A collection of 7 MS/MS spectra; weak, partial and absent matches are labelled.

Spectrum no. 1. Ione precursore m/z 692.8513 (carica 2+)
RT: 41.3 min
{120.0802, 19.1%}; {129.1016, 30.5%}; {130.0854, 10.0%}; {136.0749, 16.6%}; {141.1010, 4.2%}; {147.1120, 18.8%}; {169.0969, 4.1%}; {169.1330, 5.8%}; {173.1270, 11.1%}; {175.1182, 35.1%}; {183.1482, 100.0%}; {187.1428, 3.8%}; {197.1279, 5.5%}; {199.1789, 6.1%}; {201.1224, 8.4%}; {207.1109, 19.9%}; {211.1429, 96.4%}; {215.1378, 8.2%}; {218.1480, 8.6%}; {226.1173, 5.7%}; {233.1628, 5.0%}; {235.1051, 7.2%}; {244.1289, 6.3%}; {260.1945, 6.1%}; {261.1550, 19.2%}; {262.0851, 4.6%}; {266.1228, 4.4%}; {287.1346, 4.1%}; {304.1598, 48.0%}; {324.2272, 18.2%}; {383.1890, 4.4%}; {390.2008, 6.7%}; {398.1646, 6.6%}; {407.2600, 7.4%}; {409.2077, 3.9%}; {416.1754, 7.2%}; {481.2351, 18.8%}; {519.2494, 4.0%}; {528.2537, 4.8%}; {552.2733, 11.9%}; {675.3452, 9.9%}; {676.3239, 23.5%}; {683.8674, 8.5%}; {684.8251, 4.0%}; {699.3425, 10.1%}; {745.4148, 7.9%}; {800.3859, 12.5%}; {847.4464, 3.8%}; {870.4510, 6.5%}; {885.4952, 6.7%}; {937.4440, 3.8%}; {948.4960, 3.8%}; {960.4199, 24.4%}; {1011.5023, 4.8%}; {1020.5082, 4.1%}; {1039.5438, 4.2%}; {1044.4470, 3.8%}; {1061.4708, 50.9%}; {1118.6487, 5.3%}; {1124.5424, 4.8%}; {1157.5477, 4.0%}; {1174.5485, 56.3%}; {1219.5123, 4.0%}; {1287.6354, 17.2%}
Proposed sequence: PLLTC[Carbamidomethyl]TFAGYNK
Assignment confidence: 0.99
Ions assigned:
imm(F)	120.08
y1-H2O	129.10
y1-NH3	130.09
imm(Y)	136.07
y1	147.11
a2	183.15
int LT-CO	187.14
int LT-H2O	197.13
b2	211.14
int LT	215.14
y2-NH3	244.13
y2	261.16
int TC[Carbamidomethyl]	262.09
b3	324.23
b4-H2O	407.26
y4	481.24
y5	552.27
y6	699.34
y7	800.39
y8	960.42
y9-NH3	1044.45
y9	1061.47
b10	1124.54
y10	1174.55
y11	1287.64

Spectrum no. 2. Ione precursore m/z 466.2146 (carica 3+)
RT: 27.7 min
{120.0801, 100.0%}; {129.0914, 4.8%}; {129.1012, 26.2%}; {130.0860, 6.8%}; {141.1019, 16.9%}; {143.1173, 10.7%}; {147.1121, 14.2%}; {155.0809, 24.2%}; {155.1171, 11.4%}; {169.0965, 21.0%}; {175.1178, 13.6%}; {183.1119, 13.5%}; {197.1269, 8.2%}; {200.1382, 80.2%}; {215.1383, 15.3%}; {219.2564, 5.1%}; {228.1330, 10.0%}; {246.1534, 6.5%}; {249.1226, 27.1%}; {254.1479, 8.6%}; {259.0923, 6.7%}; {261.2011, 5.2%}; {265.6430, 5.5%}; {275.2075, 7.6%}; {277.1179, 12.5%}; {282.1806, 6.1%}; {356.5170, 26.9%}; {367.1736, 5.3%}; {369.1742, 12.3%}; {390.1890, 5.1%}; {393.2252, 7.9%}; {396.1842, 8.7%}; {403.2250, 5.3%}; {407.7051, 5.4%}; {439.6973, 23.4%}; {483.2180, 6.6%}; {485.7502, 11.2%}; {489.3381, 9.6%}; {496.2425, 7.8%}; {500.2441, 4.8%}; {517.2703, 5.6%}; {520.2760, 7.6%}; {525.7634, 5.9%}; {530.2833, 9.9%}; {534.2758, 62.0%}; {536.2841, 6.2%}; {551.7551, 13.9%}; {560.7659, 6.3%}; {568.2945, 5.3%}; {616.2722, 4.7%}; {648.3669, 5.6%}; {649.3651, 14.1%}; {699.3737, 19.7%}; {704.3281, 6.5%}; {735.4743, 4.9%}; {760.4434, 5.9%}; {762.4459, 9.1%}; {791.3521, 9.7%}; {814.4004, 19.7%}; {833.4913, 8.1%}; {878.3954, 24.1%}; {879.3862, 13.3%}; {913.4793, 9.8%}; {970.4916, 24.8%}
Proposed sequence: FEEISSC[Propionamide]HFAR
Assignment confidence: 0.90
Ions assigned:
imm(F)	120.08
y1	175.12
y2	246.15
a2	249.12
y4^2	265.64
b2	277.12
y3	393.23
y6^2	396.18
y7^2	439.70
y8^2	496.24
y4	530.28
y9-H2O^2	551.76
y9^2	560.77
y10-H2O^2	616.27
y5	704.33
y6	791.35
y7	878.40

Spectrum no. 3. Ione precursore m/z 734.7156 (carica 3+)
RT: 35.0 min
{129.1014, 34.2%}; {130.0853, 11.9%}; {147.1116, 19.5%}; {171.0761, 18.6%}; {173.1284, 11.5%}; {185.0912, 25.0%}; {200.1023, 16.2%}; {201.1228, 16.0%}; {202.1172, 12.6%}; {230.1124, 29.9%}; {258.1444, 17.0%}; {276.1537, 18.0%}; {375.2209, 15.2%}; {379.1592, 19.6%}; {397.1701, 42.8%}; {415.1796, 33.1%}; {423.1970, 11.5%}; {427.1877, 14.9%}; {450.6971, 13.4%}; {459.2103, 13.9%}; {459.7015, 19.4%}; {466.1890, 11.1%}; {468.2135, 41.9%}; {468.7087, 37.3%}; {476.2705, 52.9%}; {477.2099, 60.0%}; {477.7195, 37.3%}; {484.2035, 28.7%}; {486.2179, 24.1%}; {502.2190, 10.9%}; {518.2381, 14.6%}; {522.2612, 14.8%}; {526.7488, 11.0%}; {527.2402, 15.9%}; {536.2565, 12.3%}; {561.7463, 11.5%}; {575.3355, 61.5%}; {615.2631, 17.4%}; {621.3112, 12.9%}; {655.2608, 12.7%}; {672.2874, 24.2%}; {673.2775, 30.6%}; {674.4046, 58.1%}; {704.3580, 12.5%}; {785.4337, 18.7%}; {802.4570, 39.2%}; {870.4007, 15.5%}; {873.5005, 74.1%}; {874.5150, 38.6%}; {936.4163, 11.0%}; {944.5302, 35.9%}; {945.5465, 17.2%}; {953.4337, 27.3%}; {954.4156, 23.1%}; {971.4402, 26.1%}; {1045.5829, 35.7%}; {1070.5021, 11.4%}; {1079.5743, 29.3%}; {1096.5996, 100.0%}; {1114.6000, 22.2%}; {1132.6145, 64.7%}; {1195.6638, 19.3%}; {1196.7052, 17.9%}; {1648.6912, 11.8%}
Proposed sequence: QTT[Dehydrated]TSNGPTTVSTAAQVVTVEK
Assignment confidence: 0.30
Close rivals: QTTT[Dehydrated]SNGPTTVSTAAQVVTVEK (0.30); QTTTS[Dehydrated]NGPTTVSTAAQVVTVEK (0.15); anything else (0.25)
The peaks do not settle the modification site.
Ions assigned (top candidate):
y1-H2O	129.10
y1-NH3	130.09
y1	147.11
int TV-CO	173.13
int TT[Dehydrated]	185.09
int AQ	200.10
int TV	201.12
a2	202.12
b2	230.11
y2-H2O	258.14
y2	276.15
y3	375.22
b4-NH3	397.17
y4	476.27
b5-NH3	484.20
y5	575.34
b6	615.26
b7-NH3	655.26
b7	672.29
y6	674.40
y7-NH3	785.43
y7	802.46
b9	870.40
y8	873.50
y9	944.53
b10-H2O	953.43
b10-NH3	954.42
b10	971.44
y10	1045.58
b11	1070.50
y11-H2O	1114.60
y11	1132.61

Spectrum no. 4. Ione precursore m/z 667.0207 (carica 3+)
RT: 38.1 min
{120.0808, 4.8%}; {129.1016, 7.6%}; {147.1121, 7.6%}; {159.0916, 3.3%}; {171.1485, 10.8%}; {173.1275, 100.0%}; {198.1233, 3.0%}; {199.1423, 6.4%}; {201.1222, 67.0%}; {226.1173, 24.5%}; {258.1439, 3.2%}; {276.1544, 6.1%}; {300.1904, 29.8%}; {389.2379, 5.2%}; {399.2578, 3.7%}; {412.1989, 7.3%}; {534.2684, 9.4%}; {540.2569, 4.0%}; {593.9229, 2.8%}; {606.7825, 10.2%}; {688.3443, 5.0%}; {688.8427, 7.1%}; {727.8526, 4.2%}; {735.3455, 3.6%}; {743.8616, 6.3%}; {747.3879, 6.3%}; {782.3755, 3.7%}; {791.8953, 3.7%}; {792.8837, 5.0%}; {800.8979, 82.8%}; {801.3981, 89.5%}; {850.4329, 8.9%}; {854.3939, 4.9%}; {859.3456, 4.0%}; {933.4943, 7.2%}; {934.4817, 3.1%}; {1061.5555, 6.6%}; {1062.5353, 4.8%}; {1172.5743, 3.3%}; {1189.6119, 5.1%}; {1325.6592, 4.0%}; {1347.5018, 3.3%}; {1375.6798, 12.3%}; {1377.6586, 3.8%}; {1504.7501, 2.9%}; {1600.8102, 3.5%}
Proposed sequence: TVVVPQWQQK[Carboxymethyl]TQEIEK
Assignment confidence: 0.75
Close rivals: anything else (0.25)
Ions assigned:
y1-H2O	129.10
y1	147.11
imm(W)	159.09
int VV-CO	171.15
a2	173.13
int PQ-CO	198.12
int VV	199.14
b2	201.12
int PQ	226.12
y2-H2O	258.14
y2	276.15
b3	300.19
y3	389.24
b4	399.26
int PQW	412.20
int PQWQ	540.26
y10^2	688.34
y10^2 iso1	688.84
y11-NH3^2	743.86
y6	747.39
y12-H2O^2	791.90
y12^2	800.90
y12^2 iso1	801.40
y13^2	850.43
y9-NH3	1172.57
y9	1189.61
y10	1375.68

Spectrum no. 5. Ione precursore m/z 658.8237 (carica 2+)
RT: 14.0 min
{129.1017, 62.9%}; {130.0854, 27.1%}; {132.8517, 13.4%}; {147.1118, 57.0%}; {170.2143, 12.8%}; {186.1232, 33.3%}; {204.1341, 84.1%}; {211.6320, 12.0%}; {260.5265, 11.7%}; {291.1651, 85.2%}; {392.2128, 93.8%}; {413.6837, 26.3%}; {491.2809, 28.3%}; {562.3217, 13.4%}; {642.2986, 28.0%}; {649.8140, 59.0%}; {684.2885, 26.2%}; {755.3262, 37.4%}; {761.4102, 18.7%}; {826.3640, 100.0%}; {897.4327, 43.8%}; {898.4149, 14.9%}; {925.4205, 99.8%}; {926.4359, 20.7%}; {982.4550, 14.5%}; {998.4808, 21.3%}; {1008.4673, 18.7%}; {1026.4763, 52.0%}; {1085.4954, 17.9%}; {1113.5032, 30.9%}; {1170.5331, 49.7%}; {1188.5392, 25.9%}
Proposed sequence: C[Carbamidomethyl]RQ[Ammonia-loss]QGAAAVTSGK
Assignment confidence: 0.35
Close rivals: C[Carbamidomethyl]RQQ[Ammonia-loss]GAAAVTSGK (0.35); anything else (0.30)
The peaks do not settle the modification site.
Ions assigned (top candidate):
y1-H2O	129.10
y1-NH3	130.09
y1	147.11
y2-H2O	186.12
y2	204.13
y3	291.17
y4	392.21
b8^2	413.68
y5	491.28
y6	562.32
prec-H2O^2	649.81
b6	684.29
b7	755.33
y9	761.41
b8	826.36
a9	897.43
b9	925.42
a10	998.48
b10-H2O	1008.47
b10	1026.48
b11	1113.50
b12	1170.53

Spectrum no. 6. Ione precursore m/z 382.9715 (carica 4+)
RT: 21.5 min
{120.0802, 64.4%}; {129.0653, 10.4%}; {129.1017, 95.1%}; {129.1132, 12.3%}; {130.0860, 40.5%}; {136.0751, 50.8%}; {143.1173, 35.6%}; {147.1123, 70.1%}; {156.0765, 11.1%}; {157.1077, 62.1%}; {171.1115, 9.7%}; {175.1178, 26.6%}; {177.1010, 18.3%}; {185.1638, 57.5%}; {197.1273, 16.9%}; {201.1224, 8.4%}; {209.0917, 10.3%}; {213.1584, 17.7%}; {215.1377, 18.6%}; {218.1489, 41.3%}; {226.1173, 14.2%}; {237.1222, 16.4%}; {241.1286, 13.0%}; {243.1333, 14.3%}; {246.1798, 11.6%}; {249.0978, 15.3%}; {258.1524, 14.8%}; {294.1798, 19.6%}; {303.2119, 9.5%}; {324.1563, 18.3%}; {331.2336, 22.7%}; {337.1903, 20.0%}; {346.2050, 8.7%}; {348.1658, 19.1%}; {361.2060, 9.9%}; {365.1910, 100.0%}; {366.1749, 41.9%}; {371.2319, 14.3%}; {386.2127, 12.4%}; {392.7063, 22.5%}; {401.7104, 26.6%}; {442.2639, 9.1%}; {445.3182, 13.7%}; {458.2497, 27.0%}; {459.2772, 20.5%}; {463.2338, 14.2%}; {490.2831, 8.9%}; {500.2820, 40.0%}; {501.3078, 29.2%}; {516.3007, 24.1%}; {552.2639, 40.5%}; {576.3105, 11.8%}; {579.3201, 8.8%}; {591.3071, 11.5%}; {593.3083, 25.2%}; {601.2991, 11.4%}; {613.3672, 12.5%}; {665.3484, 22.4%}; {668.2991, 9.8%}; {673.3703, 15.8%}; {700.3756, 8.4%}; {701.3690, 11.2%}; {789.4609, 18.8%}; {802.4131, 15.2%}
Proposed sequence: TRLELLENQQKR selected as M+1
Assignment confidence: 0.99
Ions assigned:
imm(R)	129.11
y1-H2O	157.11
y1	175.12
b2-NH3	241.13
b2	258.15
y2	303.21
y5^2	337.19
y6-H2O^2	392.71
y6^2	401.71
y7^2	458.25
b4	500.28
y9^2	579.32
b5	613.37
y5	673.37
y6	802.41

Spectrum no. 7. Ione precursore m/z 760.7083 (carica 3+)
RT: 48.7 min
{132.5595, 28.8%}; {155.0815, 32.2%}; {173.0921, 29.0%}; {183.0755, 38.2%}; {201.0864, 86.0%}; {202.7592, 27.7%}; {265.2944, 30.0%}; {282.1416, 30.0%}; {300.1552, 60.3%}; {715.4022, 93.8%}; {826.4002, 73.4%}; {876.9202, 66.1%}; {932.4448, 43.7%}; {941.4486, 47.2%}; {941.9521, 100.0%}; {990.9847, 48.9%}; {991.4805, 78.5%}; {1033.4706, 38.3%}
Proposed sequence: EAVVETPNTTWSDIGGLQNVK + a sodium ion in place of a proton (+21.982 Da) (site open)
Assignment confidence: 0.40
Close rivals: anything else (0.60)
Ions assigned:
a2	173.09
b2-H2O	183.08
b2	201.09
b3-H2O	282.14
b3	300.16
y7	715.40
y15^2	826.40
y16^2	876.92
y17-H2O^2	932.44
b9	941.45
y18^2	990.98
y18^2 iso1	991.48

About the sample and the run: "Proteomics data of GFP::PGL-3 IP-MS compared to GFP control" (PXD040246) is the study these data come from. Species: Caenorhabditis elegans. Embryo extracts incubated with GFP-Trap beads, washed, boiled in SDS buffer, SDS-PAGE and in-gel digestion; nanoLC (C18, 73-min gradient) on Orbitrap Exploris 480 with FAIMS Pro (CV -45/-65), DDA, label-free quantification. The sample: material: embryos; treatment: heat stress (26 °C); extract: GFP-Trap immunoprecipitation. The digest was prepared with trypsin. Acquired on Orbitrap Exploris 480 with HCD.